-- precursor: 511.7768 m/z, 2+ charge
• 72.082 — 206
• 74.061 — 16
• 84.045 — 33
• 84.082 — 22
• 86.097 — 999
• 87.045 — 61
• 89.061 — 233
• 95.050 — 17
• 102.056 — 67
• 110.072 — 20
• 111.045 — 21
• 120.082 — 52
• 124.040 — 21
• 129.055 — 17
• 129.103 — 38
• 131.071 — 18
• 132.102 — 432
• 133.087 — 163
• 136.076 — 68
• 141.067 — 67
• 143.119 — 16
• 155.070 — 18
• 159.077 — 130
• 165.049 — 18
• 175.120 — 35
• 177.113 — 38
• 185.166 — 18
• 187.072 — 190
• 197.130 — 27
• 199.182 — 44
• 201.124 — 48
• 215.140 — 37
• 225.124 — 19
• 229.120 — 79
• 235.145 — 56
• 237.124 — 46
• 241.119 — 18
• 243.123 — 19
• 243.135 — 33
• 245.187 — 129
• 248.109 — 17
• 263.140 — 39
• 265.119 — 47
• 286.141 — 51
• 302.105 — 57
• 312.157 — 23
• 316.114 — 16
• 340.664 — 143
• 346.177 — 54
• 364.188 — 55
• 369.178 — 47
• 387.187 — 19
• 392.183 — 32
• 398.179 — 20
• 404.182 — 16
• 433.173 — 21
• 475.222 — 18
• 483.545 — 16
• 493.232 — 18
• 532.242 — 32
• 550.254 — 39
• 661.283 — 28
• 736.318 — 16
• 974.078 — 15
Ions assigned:
132.10,y_1 +L
245.19,y_2 +L
187.07,b_2 +GE
286.14,b_3 +V
387.19,b_4 +T
550.25,b_5 +Y
369.18,b_4-H2O
532.24,b_5-H2O
159.08,a_2
201.12,int VT
215.14,int EL-CO
225.12,int EL-H2O
229.12,int EV
235.15,int YV-CO
237.12,int TY-CO
243.14,int EL
263.14,int YV
265.12,int TY
346.18,int VTY-H2O
364.19,int VTY
392.18,int YVE
493.23,int EVTY
72.08,immonium V
74.06,immonium T
84.05,immonium E-H2O
86.10,immonium L/I
102.06,immonium E
136.08,immonium Y
Candidate: GEVTYVELL
Confidence in the match: very high
Calculated monoisotopic mass: 1021.5332 Da | Precursor error: +5.7 ppm | Intensity explained: 68% | Bond coverage: 6 of 8 | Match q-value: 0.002 | Source protein: Heterogeneous nuclear ribonucleoprotein M (HNRNPM, P52272) | Residues: 96-104 | Observed mass: 1021.539 Da

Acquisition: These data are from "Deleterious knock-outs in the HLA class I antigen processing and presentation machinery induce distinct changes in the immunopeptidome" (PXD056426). Taxonomy: Homo sapiens. The peptides went into the measurement without being digested by a protease. Note that the data were acquired on Q Exactive HF with HCD fragmentation.